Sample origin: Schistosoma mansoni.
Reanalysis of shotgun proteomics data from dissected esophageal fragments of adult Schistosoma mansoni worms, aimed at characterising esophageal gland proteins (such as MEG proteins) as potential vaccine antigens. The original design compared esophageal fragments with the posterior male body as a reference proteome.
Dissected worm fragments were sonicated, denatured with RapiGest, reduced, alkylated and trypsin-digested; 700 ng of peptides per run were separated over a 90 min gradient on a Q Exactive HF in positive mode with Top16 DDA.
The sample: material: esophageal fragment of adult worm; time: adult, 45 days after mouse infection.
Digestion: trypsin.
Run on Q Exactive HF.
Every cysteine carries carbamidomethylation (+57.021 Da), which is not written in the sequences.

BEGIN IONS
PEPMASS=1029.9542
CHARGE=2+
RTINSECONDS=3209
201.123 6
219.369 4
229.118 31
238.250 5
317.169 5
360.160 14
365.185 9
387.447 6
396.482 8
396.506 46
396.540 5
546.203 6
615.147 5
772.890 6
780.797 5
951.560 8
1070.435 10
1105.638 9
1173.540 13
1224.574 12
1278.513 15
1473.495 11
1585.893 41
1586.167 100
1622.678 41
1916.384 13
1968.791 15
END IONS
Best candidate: VEMLYEGPM[Oxidation]EDEAAIAM[Oxidation]K
Probability: 0.60
Identified fragments:
  201.12 a2+
  229.12 b2+
  360.16 b3+
  365.19 y3+
  1173.54 y11-CH4SO+